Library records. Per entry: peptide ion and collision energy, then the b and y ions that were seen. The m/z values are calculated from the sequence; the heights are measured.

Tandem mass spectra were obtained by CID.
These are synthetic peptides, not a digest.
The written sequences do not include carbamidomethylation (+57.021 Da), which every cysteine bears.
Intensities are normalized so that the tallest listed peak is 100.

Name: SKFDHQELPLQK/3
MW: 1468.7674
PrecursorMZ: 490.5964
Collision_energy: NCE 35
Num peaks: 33
147.113 1 y1
182.105 1 b3 2+
216.134 7 b2
243.158 2 y4 2+
275.171 2 y2
299.700 1 y5 2+
308.148 2 b5 2+
363.203 4 b3
364.221 1 y6 2+
372.177 9 b6 2+
388.255 1 y3
428.250 7 y7 2+
436.698 9 b7 2+
478.230 2 b4
485.308 50 y4
493.241 1 b8 2+
496.780 8 y8 2+
541.767 5 b9 2+
554.293 8 y9 2+
598.309 17 b10 2+
598.392 17 y5
615.289 13 b5
627.828 100 y10 2+
662.338 11 b11 2+
691.875 1 y11 2+
727.435 10 y6
743.347 1 b6
855.493 3 y7
872.390 1 b7
985.474 3 b8
992.552 1 y8
1082.526 1 b9
1195.611 1 b10

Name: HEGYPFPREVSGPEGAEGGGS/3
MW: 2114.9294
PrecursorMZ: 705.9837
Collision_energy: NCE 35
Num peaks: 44
220.093 1 y3
244.100 1 b4 2+
267.109 2 b2
277.114 6 y4
292.627 3 b5 2+
324.130 1 b3
366.161 3 b6 2+
406.157 9 y5
477.194 2 y6
487.194 6 b4
492.738 10 b8 2+
534.215 10 y7
557.259 6 b9 2+
584.246 2 b5
606.793 55 b10 2+
644.792 3 y14 2+
650.309 44 b11 2+
663.258 3 y8
678.820 22 b12 2+
693.318 7 y15 2+
727.347 2 b13 2+
731.315 6 b6
760.311 6 y9
791.868 42 b14 2+
815.379 2 y17 2+
817.332 14 y10
828.367 1 b7
855.897 57 b16 2+
896.910 3 y18 2+
904.364 15 y11
920.418 100 b17 2+
925.421 2 y19 2+
948.929 35 b18 2+
977.440 42 b19 2+
984.469 2 b8
989.943 1 y20 2+
1003.433 2 y12
1005.951 16 b20 2+
1113.511 1 b9
1132.475 2 y13
1212.580 1 b10
1288.576 1 y14
1299.612 1 b11
1385.629 1 y15

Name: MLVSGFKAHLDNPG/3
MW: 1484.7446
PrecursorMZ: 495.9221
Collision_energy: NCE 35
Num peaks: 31
173.092 35 y2
245.132 32 b2
287.135 1 y3
326.656 1 y6 2+
344.200 8 b3
362.175 1 y7 2+
382.212 1 b7 2+
402.162 2 y4
417.731 1 b8 2+
426.222 1 y8 2+
431.232 4 b4
488.254 3 b5
499.756 1 y9 2+
515.246 1 y5
528.267 5 y10 2+
542.802 3 b10 2+
571.783 20 y11 2+
600.316 7 b11 2+
621.317 100 y12 2+
635.322 8 b6
652.305 1 y6
657.337 91 b12 2+
677.859 56 y13 2+
705.864 1 b13 2+
723.342 1 y7
763.417 1 b7
834.454 1 b8
851.437 1 y8
971.513 1 b9
1084.597 1 b10
1199.624 1 b11

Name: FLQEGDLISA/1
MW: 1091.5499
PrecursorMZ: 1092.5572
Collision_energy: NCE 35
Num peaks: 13
389.218 1 b3
403.255 1 y4
518.261 2 b4
518.282 2 y5
575.282 2 b5
575.304 2 y6
690.309 7 b6
704.346 2 y7
803.393 27 b7
832.405 5 y8
916.477 100 b8
945.489 1 y9
1003.509 33 b9

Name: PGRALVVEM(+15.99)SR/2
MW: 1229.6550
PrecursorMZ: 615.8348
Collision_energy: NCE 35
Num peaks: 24
175.119 7 y1
248.156 1 b5 2+
262.151 12 y2
311.183 29 b3
319.152 3 y5 2+
347.224 1 b7 2+
382.220 2 b4
409.186 46 y3
411.745 8 b8 2+
425.229 7 y7 2+
495.304 21 b5
528.779 8 b10 2+
538.798 37 y9 2+
594.372 50 b6
637.297 21 y5
693.441 26 b7
736.366 19 y6
822.483 100 b8
849.450 11 y7
920.487 47 y8
969.519 12 b9
1056.551 17 b10
1076.588 5 y9
1133.609 1 y10

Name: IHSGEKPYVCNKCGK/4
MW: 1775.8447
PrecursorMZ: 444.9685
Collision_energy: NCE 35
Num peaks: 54
147.113 1 y1
169.595 1 b3 2+
182.586 1 y3 2+
204.134 1 y2
218.119 1 b6 3+
246.634 1 y4 2+
250.470 1 b7 3+
251.150 44 b2
256.116 1 y6 3+
262.627 1 b5 2+
289.139 1 y7 3+
303.655 1 y5 2+
304.824 1 b8 3+
326.674 2 b6 2+
338.182 4 b3
343.493 1 y8 3+
364.165 8 y3
375.201 2 b7 2+
391.190 1 b10 3+
395.204 2 b4
418.542 7 y10 3+
429.205 3 b11 3+
433.205 9 y7 2+
456.732 2 b8 2+
461.557 1 y11 3+
480.564 15 y12 3+
492.260 3 y4
506.267 14 b9 2+
514.736 15 y8 2+
524.246 14 b5
525.247 5 b13 3+
544.254 12 b14 3+
555.261 38 y14 3+
563.263 100 y9 2+
586.282 2 b10 2+
606.303 4 y5
627.310 2 y10 2+
643.303 1 b11 2+
652.341 9 b6
691.831 2 y11 2+
707.351 1 b12 2+
720.342 3 y12 2+
749.394 1 b7
763.858 3 y13 2+
766.333 4 y6
787.366 1 b13 2+
832.388 1 y14 2+
865.402 2 y7
912.457 1 b8
1011.526 1 b9
1028.465 1 y8
1125.518 1 y9
1171.556 1 b10
1253.613 1 y10

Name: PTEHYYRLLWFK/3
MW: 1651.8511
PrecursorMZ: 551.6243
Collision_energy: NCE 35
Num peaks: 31
199.108 4 b2
233.108 1 b4 2+
294.181 6 y2
297.176 1 y4 2+
314.640 1 b5 2+
328.150 3 b3
396.172 1 b6 2+
431.769 1 y6 2+
465.209 3 b4
474.222 6 b7 2+
480.261 7 y3
513.300 10 y7 2+
530.764 9 b8 2+
587.306 15 b9 2+
593.345 1 y4
594.832 14 y8 2+
628.273 3 b5
663.361 45 y9 2+
680.346 30 b10 2+
706.429 6 y5
727.883 95 y10 2+
753.880 42 b11 2+
778.406 100 y11 2+
791.336 1 b6
862.530 1 y6
947.437 1 b7
1025.593 3 y7
1060.521 1 b8
1173.605 3 b9
1188.656 2 y8
1359.684 1 b10

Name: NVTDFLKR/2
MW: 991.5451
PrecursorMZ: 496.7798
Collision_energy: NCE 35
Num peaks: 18
175.119 5 y1
214.119 16 b2
282.187 1 y4 2+
303.214 4 y2
315.166 3 b3
339.700 1 y5 2+
390.224 31 y6 2+
409.724 1 b7 2+
416.298 4 y3
430.193 4 b4
439.758 11 y7 2+
563.366 16 y4
577.262 1 b5
678.393 18 y5
690.346 3 b6
779.441 100 y6
818.441 1 b7
878.509 1 y7

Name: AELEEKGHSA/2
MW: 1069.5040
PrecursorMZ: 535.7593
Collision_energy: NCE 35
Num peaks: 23
177.087 2 y2
201.087 4 b2
250.135 1 y5 2+
314.146 2 y3
314.171 2 b3
350.679 2 b6 2+
371.167 3 y4
379.177 1 y7 2+
379.190 1 b7 2+
435.719 19 y8 2+
443.214 6 b4
447.719 14 b8 2+
491.235 100 b9 2+
499.262 7 y5
500.241 27 y9 2+
572.256 1 b5
628.305 6 y6
700.351 1 b6
757.348 6 y7
757.373 6 b7
870.432 3 y8
894.432 4 b8
981.464 1 b9

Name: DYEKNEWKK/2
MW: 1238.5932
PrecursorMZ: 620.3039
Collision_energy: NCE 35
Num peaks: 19
275.208 9 y2
279.098 6 b2
390.164 1 b6 2+
408.140 13 b3
416.737 5 y6 2+
461.287 22 y3
481.259 21 y7 2+
483.204 6 b7 2+
536.235 5 b4
547.251 13 b8 2+
562.790 100 y8 2+
590.330 17 y4
650.278 6 b5
704.373 24 y5
779.321 26 b6
832.468 22 y6
961.510 8 y7
965.400 29 b7
1093.495 30 b8

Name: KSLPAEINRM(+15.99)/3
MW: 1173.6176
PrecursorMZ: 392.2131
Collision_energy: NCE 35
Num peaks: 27
165.113 1 b3 2+
166.053 6 y1
213.639 11 b4 2+
216.134 1 b2
218.602 4 y3 2+
249.158 21 b5 2+
275.144 62 y4 2+
313.679 48 b6 2+
322.154 15 y2
329.218 14 b3
339.666 14 y5 2+
370.221 81 b7 2+
375.184 3 y6 2+
423.711 6 y7 2+
426.271 16 b4
427.243 7 b8 2+
436.197 100 y3
480.253 2 y8 2+
497.308 43 b5
505.293 16 b9 2+
523.769 3 y9 2+
549.281 53 y4
626.351 80 b6
678.324 6 y5
739.435 2 b7
749.361 1 y6
846.414 1 y7

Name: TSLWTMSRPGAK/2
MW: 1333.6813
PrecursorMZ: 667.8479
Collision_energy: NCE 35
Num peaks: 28
189.087 1 b2
218.150 1 y2
275.171 1 y3
302.171 4 b3
308.182 1 y6 2+
372.224 29 y4
424.226 4 y8 2+
482.239 1 b8 2+
488.250 12 b4
517.266 39 y9 2+
528.325 12 y5
559.277 2 b10 2+
573.808 43 y10 2+
589.298 5 b5
594.795 4 b11 2+
615.357 37 y6
617.324 14 y11 2+
720.339 3 b6
746.398 47 y7
807.371 1 b7
847.445 100 y8
963.472 41 b8
1033.525 35 y9
1060.524 1 b9
1117.546 1 b10
1146.609 4 y10
1188.583 9 b11
1233.641 1 y11

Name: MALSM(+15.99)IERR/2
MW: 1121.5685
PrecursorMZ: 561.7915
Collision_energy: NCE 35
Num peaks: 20
175.119 18 y1
203.085 2 b2
287.177 2 y4 2+
316.169 6 b3
331.220 100 y2
403.201 1 b4
404.211 3 y6 2+
460.263 8 y3
460.753 8 y7 2+
474.736 7 b8 2+
496.271 5 y8 2+
550.236 13 b5
573.347 4 y4
663.320 5 b6
720.382 1 y5
792.363 29 b7
807.414 1 y6
920.498 2 y7
948.464 16 b8
991.535 1 y8